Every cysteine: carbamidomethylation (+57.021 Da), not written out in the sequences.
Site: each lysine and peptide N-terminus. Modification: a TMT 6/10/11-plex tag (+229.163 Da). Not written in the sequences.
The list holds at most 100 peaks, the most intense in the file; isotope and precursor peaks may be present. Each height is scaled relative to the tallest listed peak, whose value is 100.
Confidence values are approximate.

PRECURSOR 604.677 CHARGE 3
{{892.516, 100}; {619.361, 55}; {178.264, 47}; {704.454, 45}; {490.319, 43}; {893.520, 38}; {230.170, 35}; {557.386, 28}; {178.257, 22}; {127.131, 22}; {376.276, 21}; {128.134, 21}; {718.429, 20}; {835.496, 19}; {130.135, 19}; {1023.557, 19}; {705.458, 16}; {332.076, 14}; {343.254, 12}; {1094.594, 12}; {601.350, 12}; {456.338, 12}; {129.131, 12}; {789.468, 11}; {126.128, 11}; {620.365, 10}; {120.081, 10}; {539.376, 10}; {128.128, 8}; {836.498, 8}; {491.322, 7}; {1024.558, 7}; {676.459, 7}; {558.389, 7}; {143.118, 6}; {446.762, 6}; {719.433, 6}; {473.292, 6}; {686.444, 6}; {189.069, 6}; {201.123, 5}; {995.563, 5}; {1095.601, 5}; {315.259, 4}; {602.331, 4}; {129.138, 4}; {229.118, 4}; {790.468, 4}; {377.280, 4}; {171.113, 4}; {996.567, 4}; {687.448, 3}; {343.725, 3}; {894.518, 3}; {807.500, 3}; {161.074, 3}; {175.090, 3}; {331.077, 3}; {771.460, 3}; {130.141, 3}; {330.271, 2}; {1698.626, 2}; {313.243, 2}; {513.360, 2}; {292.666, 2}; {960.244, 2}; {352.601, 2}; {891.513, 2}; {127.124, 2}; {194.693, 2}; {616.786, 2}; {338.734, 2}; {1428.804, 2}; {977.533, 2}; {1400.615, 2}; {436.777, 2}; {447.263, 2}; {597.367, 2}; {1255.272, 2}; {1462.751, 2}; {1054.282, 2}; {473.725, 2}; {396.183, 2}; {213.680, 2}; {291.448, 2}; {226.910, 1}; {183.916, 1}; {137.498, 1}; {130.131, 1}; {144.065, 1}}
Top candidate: LLTFMGMAVENK (high, 99%)
Explained intensity: 83%; Backbone bonds with an ion: 11 of 11; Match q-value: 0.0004; Protein: Eukaryotic translation initiation factor 3 subunit M (Eif3m, G3GZB1); Position in protein: 279-290; Stretches of unproven order: none
Identified fragments: 120.081 (imm. F); 126.128 (reporter); 127.124 (reporter); 127.131 (reporter); 128.128 (reporter); 128.134 (reporter); 129.131 (reporter); 129.138 (reporter); 130.131 (reporter); 130.135 (reporter); 130.141 (reporter); 143.118 (int AV-CO); 161.074 (int MG-CO); 171.113 (int AV); 189.069 (int MG); 201.123 (int VE-CO); 229.118 (int VE); 230.170 (whole tag); 315.259 (a1+); 343.254 (b1+); 376.276 (y1+); 377.280 (y1+ 13C); 456.338 (b2+); 473.292 (y2-NH3+); 490.319 (y2+); 491.322 (y2+ 13C); 539.376 (b3-H2O+); 557.386 (b3+); 558.389 (b3+ 13C); 601.350 (y3-H2O+); 602.331 (y3-NH3+); 619.361 (y3+); 620.365 (y3+ 13C); 676.459 (a4+); 686.444 (b4-H2O+); 687.448 (b4-H2O+ 13C); 704.454 (b4+); 705.458 (b4+ 13C); 718.429 (y4+); 719.433 (y4+ 13C); 771.460 (y5-H2O+); 789.468 (y5+); 790.468 (y5+ 13C); 807.500 (a5+); 835.496 (b5+); 836.498 (b5+ 13C); 892.516 (b6+); 893.520 (b6+ 13C); 894.518 (b6+ 13C2); 977.533 (y7+); 995.563 (a7+); 996.567 (a7+ 13C); 1023.557 (b7+); 1024.558 (b7+ 13C); 1094.594 (b8+); 1095.601 (b8+ 13C)

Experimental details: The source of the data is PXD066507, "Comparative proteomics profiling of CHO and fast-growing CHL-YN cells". Sample: Cricetulus griseus. Experimental condition: tmt channels: CHO-K1-IgG cells, CHL-YN-IgG cells, lung tissue (triplicates); fraction: 23. Cleaved with trypsin. Instrument used: Orbitrap Fusion Lumos. Fragmentation used: HCD.